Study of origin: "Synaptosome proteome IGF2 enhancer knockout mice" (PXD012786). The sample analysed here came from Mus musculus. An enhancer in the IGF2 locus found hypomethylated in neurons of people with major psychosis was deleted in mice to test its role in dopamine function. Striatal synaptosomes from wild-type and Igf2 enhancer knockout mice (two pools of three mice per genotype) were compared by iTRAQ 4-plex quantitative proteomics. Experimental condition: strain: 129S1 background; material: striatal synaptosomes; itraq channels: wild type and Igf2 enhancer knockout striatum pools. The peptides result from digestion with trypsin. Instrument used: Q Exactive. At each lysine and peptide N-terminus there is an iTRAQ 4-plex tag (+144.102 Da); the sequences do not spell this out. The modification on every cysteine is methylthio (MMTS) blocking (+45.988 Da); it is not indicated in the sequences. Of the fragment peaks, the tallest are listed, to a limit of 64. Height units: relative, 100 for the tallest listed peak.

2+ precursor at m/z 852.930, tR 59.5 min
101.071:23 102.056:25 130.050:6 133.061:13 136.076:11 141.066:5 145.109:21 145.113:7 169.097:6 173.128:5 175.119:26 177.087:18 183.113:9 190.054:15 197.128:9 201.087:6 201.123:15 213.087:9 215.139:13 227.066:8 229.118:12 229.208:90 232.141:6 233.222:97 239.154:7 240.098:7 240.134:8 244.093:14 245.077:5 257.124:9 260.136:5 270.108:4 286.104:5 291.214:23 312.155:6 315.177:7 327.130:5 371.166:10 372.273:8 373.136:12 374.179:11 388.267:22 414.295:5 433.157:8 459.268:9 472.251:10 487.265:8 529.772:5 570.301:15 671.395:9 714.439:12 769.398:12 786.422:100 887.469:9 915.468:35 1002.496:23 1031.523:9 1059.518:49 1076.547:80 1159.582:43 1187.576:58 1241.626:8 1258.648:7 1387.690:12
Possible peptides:
1. IREQDESGQVEISA (confidence 99%)
Modifications: only the fixed ones | Chemical formula: C67[13C]3H117N20[15N]O28 | Calculated mass: 1703.8448 Da | Backbone bonds with an ion: 8 of 13 | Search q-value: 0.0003 | Species: Mus musculus | Observed mass: 1703.845 Da | Residues the ladder does not order: I1-R2, E3-Q4, V10-I12, S13-A14
Labelled peaks:
b5 786.422
b9 1187.576
b8 1059.518
a9 1159.582
b6 915.468
imm. E 102.056
imm. Q 101.071
b7 1002.496
tag ion 145.109
y2 177.087
int. EQD 373.136
b5-NH3 769.398
a6 887.469
b4 671.395
a8 1031.523
b2 414.295